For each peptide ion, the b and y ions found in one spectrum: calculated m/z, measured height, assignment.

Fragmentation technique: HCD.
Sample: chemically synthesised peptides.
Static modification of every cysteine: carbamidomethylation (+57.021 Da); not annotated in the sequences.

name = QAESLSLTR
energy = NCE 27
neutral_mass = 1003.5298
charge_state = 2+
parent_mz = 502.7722
175.119	27 [y1]
200.103	10 [b2]
276.167	16 [y2]
295.187	1 [y5^2]
329.146	7 [b3]
389.251	21 [y3]
416.178	2 [b4]
476.283	100 [y4]
589.367	34 [y5]
676.399	51 [y6]
805.441	53 [y7]
876.479	13 [y8]
END

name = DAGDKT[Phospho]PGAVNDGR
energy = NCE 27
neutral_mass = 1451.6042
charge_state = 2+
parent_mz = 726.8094
175.119	4 [y1]
187.071	2 [b2]
232.140	27 [y2]
347.167	3 [y3]
359.120	13 [b4]
461.210	8 [y4]
487.215	17 [b5]
547.753	20 [y10^2]
560.279	7 [y5]
631.316	4 [y6]
633.777	15 [y12^2]
668.229	33 [b6]
669.296	49 [y13^2]
688.337	4 [y7]
785.390	100 [y8]
966.404	7 [y9]
1106.451	4 [b11]
1221.478	13 [b12]
END

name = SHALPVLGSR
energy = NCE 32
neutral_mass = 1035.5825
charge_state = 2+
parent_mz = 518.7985
175.119	5 [y1]
225.098	85 [b2]
296.135	83 [b3]
319.172	3 [y3]
409.219	17 [b4]
432.257	3 [y4]
475.283	12 [y9^2]
531.325	2 [y5]
628.378	100 [y6]
741.462	32 [y7]
812.499	70 [y8]
END

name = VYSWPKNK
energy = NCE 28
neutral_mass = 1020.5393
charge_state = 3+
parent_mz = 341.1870
147.113	12 [y1]
243.655	2 [y4^2]
261.156	27 [y2]
336.695	8 [y5^2]
380.211	6 [y6^2]
389.251	9 [y3]
461.743	13 [y7^2]
486.303	100 [y4]
672.383	21 [y5]
759.415	22 [y6]
END

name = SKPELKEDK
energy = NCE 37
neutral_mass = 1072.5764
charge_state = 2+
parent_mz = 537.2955
147.113	8 [y1]
216.134	30 [b2]
262.140	12 [y2]
381.206	2 [y6^2]
391.182	9 [y3]
429.732	40 [y7^2]
493.779	2 [y8^2]
519.277	16 [y4]
632.361	27 [y5]
761.404	13 [y6]
858.457	100 [y7]
END

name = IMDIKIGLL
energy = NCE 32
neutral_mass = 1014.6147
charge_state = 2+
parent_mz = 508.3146
132.102	21 [y1]
245.132	25 [b2]
245.186	7 [y2]
360.159	38 [b3]
415.292	8 [y4]
451.773	2 [y8^2]
543.386	51 [y5]
601.338	32 [b5]
656.471	46 [y6]
714.422	3 [b6]
771.497	100 [y7]
884.527	7 [b8]
902.538	52 [y8]
END

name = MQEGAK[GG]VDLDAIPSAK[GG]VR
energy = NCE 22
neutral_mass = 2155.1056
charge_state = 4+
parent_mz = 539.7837
175.119	1 [y1]
260.106	9 [b2]
274.187	3 [y2]
294.185	1 [y4^2]
380.176	3 [b6^2]
386.227	100 [y6^2]
389.149	4 [b3]
429.711	1 [b7^2]
442.769	1 [y7^2]
487.224	3 [b8^2]
516.325	4 [y3]
517.208	7 [b5]
543.766	2 [b9^2]
587.362	6 [y4]
601.280	9 [b10^2]
633.009	2 [y16^3]
636.798	30 [b11^2]
649.857	3 [y11^2]
674.394	10 [y5]
675.696	1 [y17^3]
693.340	6 [b12^2]
699.391	2 [y12^2]
759.345	3 [b6]
771.447	50 [y6]
858.414	1 [b7]
1272.589	4 [b11]
END

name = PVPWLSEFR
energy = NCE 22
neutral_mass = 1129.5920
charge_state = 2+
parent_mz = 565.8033
197.128	21 [b2]
322.187	1 [y2]
467.743	100 [y7^2]
517.277	2 [y8^2]
538.262	2 [y4]
651.346	3 [y5]
837.425	2 [y6]
934.478	48 [y7]
END

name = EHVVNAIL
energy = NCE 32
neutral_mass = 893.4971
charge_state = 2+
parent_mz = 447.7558
132.102	46 [y1]
245.186	4 [y2]
267.109	37 [b2]
290.148	2 [b5^2]
325.666	2 [b6^2]
366.177	45 [b3]
465.246	14 [b4]
579.289	41 [b5]
650.326	100 [b6]
763.410	5 [b7]
END